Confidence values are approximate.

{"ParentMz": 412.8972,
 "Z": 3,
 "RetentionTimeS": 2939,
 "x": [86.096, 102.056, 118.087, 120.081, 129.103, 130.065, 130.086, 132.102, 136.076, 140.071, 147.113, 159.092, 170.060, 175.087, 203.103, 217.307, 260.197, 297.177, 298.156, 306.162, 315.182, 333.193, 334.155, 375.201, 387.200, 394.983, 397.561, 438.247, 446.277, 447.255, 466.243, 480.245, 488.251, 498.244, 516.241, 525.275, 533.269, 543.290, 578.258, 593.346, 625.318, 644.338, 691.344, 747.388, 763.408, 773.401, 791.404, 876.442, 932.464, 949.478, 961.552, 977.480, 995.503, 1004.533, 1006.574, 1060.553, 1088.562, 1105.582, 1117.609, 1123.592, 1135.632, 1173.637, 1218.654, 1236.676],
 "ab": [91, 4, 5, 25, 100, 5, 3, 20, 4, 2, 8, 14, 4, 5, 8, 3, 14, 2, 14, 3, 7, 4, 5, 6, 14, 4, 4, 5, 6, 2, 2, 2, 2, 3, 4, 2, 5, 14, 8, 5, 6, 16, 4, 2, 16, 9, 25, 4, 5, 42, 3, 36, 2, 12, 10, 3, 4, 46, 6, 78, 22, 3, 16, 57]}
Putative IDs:
  TEREKFWKI	high, 99%
Modified residues: none | Molecular formula: C58H89N15O15 | Theoretical neutral mass: 1235.6663 Da | Precursor mass error: +2.8 ppm | Intensity explained: 55% | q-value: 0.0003 | Source protein: BLOC-2 complex member HPS5 (HPS5, Q9UPZ3) | Protein positions: 202-210 | Observed mass: 1235.670 Da | Order taken from the database: E2-R3
Assignments:
  86.096 immonium L/I
  102.056 immonium E
  120.081 immonium F
  132.102 y1
  159.092 immonium W
  203.103 a2
  260.197 y2
  297.177 y4++
  306.162 int(FW-CO)
  315.182 int(WK)
  334.155 int(FW)
  387.200 b3
  446.277 y3
  480.245 b7-H2O++
  516.241 b4
  543.290 int(EREK)
  593.346 y4
  644.338 b5
  763.408 a6
  773.401 b6-H2O
  791.404 b6
  977.480 b7
  1088.562 b8-NH3
  1105.582 b8
  1117.609 y8-H2O
  1135.632 y8
  1236.676 parent

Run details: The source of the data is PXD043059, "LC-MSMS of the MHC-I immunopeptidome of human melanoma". The sample comes from Homo sapiens. The sample: extract: MHC class I immunoprecipitated peptides. Keep in mind that nobody digested this sample with a protease before measuring it. Recorded on orbitrap.